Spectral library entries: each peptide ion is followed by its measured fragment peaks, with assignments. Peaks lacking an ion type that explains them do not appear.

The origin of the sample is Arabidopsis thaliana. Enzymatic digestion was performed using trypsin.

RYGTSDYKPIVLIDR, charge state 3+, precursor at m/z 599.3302
175.12 16 y1
183.15 17 internal PI-28
211.14 10 internal PI
213.16 1 internal IV
273.12 1 y2-17
292.17 5 internal YK
310.21 7 internal PIV
403.23 6 y3
413.26 24 y7^2+
423.30 2 internal PIVL
516.31 14 y4
534.76 8 b9^2+
537.28 1 a5
565.27 2 b5
591.30 6 b10^2+
615.38 37 y5
663.28 7 b6-17
680.30 91 b6
728.47 17 y6
815.37 5 a7
825.52 100 y7
843.36 38 b7
971.46 36 b8
Assignment confidence: 99%

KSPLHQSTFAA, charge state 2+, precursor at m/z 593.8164
161.09 39 y2
191.12 9 internal FA-28
198.12 5 b2-18
199.11 9 b2-17
216.13 29 b2
219.11 28 internal FA
249.12 8 internal TF
266.12 18 internal HQ
308.16 8 y3
348.20 9 internal PLH
407.19 32 internal STFA
431.23 81 b8-18^2+
440.24 63 b8^2+
476.26 9 internal PLHQ
504.77 78 b9-18^2+
513.77 69 b9^2+
549.29 100 b10^2+
563.33 28 b5
584.81 7 precursor-18^2+
664.35 9 internal PLHQST
691.40 17 b6
761.36 35 y7
778.44 9 b7
861.45 28 b8-18
879.47 48 b8
971.50 41 y9
1008.52 9 b9-18
1026.55 44 b9
1058.53 9 y10
Assignment confidence: 99%

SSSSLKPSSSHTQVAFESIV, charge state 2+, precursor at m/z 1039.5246
173.13 4 internal SL-28
175.07 4 b2
201.12 6 internal SL
219.11 4 internal AF
242.19 6 internal LK
244.09 4 b3-18
277.12 4 internal FE
331.12 18 b4-18
349.13 6 b4
434.22 11 a5
444.21 21 b5-18
462.22 13 b5
590.31 6 b6
593.79 8 b12^2+
643.82 6 y12-18^2+
648.81 18 b13-18^2+
657.82 36 b13^2+
698.34 7 b14-18^2+
707.35 60 b14^2+
733.86 7 b15-18^2+
742.87 77 b15^2+
807.40 3 b16-18^2+
816.40 41 b16^2+
871.92 8 b17-18^2+
880.93 68 b17^2+
915.44 100 b18-18^2+
924.44 74 b18^2+
952.48 3 y18^2+
971.98 55 b19-18^2+
1030.52 18 precursor-18^2+
1085.52 9 b11
1186.57 10 b12
1314.64 12 b13
1385.70 3 a14
1413.69 25 b14
1470.73 9 y14-18
1484.72 20 b15
1488.74 46 y14
1616.81 6 y15
1760.84 4 b17
Assignment confidence: 99%

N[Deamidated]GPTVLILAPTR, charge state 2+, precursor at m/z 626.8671
171.11 2 internal PT-28
175.12 3 y1
181.10 7 internal PT-18
199.11 5 internal PT
280.17 5 internal PTV-18
298.18 3 internal PTV
353.15 21 b4-18
356.19 7 y3-17
371.15 4 b4
373.22 11 y3
442.23 5 a5
444.26 26 y4
452.21 21 b5-18
470.22 6 b5
557.34 34 y5
565.30 6 b6-18
583.31 6 b6
670.42 48 y6
696.40 2 b7
783.51 100 y7
882.57 20 y8
983.62 10 y9
Assignment confidence: 99%